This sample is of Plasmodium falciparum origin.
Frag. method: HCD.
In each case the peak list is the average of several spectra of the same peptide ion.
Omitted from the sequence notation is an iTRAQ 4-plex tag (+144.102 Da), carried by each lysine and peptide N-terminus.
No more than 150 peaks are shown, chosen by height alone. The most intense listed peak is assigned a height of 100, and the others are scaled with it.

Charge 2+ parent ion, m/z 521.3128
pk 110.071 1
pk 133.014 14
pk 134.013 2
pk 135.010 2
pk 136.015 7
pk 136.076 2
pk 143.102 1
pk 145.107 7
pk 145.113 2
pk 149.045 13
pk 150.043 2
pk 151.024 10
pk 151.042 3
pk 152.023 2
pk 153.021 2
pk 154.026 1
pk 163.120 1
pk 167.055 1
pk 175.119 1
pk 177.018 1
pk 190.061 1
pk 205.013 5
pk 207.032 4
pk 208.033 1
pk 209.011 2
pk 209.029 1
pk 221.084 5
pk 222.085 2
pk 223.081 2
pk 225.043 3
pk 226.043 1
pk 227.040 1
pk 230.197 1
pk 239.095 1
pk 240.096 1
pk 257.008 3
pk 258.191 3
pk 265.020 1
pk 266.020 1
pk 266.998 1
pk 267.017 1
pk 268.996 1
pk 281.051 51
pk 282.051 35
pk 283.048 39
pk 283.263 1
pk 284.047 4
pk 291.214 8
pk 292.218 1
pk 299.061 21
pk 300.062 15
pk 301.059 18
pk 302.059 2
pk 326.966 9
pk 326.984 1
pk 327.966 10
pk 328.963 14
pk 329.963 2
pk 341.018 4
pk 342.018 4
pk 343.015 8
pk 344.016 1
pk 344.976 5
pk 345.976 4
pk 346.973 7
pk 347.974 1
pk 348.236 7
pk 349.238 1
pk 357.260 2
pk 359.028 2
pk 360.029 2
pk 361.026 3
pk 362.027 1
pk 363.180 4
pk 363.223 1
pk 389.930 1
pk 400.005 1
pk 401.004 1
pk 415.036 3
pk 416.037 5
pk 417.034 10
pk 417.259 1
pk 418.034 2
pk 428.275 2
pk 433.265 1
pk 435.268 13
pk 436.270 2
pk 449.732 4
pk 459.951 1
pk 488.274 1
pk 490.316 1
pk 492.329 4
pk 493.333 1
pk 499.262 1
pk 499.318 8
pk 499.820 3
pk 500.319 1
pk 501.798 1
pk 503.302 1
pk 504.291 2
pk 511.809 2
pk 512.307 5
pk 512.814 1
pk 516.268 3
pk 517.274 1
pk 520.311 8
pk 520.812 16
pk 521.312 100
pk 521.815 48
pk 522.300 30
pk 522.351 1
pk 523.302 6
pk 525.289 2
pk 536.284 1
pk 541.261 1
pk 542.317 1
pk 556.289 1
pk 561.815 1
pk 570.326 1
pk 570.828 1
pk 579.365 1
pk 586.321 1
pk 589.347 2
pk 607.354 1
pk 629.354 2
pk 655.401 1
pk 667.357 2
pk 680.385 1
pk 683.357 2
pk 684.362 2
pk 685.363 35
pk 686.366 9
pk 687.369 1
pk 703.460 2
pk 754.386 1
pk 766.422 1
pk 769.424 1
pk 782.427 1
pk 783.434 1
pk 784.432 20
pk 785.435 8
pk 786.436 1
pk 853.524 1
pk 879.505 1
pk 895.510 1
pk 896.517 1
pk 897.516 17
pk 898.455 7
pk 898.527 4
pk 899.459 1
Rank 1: LVYSSGK - 99%
Formula: C42[13C]6H80N10[15N]2O13 | Monoisotopic mass: 1040.6110 Da | Backbone bonds with an ion: 5 of 6 | Residues the ladder does not order: Y3-S4
Fragment annotation: 521.312: p++; 521.815: p++ M+1; 685.363: y5+; 784.432: y6+; 435.268: y3+; 686.366: y5+ M+1; 785.435: y6+ M+1; 291.214: y1+; 348.236: y2+; 145.107: intact tag; 512.307: p-H2O++; 492.329: a3+; 258.191: b1+; 589.347: b4-H2O+; 357.260: b2+; 667.357: y5-H2O+; 436.270: y3+ M+1; 504.291: y4-H2O+; 136.076: immonium Y; 512.814: p-H2O++ M+1; 230.197: a1+; 687.369: y5+ M+2; 349.238: y2+ M+1; 786.436: y6+ M+2; 493.333: a3+ M+1; 417.259: y3-H2O+; 292.218: y1+ M+1; 579.365: a4+; 607.354: b4+; 766.422: y6-H2O+